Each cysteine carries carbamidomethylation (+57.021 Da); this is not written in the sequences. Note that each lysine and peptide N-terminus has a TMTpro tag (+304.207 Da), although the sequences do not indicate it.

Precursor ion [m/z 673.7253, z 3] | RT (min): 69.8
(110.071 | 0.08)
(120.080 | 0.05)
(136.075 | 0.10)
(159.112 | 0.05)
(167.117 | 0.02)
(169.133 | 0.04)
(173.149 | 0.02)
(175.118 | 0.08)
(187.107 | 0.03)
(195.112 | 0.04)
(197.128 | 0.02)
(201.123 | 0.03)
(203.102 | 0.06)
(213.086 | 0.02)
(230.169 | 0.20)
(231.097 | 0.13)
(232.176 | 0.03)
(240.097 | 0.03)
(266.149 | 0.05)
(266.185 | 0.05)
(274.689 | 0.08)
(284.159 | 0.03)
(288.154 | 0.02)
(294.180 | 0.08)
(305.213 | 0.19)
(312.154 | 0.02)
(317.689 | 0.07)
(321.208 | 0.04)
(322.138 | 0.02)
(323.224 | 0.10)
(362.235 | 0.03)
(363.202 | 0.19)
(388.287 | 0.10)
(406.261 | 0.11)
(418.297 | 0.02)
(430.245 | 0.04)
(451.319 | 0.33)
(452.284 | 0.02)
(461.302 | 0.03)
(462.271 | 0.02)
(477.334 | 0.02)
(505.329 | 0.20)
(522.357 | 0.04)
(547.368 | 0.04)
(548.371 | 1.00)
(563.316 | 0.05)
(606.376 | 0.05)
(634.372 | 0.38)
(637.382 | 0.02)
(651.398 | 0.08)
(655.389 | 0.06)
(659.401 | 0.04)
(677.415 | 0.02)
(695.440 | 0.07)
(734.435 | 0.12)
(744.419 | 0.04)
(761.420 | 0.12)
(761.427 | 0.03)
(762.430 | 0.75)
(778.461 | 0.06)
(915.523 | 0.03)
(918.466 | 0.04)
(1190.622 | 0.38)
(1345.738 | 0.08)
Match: TVEQPPVSVTEPK (0.99)
Mods: only the fixed ones
Formula: C78[13C]14H153N17[15N]4O28
Monoisotopic mass: 2018.1545 Da
Explained intensity: 63%
Source protein: DNA polymerase delta subunit 3 (Pold3, Q9EQ28)
Protein positions: 260-272
Neutral mass: 2018.154 Da
Assignments:
ion	m/z
internal VS-CO	159.112
internal PP-CO	167.117
internal PV-CO	169.133
internal VS	187.107
internal PP	195.112
internal PV	197.128
internal VT	201.123
internal TE-CO	203.102
internal TE-H2O	213.086
internal TE	231.097
internal PVS-H2O	266.149
y2^2	274.689
internal PVS	284.159
internal SVT	288.154
internal PPV	294.180
tag ion	305.213
b1	406.261
y1	451.319
a2	477.334
b2	505.329
y2	548.371
a3	606.376
b3	634.372
y3-H2O	659.401
y3	677.415
a4	734.435
b4-H2O	744.419
y4-NH3	761.427
b4	762.430
y4	778.461

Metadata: Sample source (organism): Mus musculus. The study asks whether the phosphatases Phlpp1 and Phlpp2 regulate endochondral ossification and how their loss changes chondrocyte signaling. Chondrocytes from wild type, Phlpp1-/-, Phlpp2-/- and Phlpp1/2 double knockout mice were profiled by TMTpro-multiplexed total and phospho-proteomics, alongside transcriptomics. Sample details: material: chondrocytes; extract: total protein (unenriched); fraction: 11. The digest was prepared with trypsin. Which instrument? Orbitrap Fusion Lumos.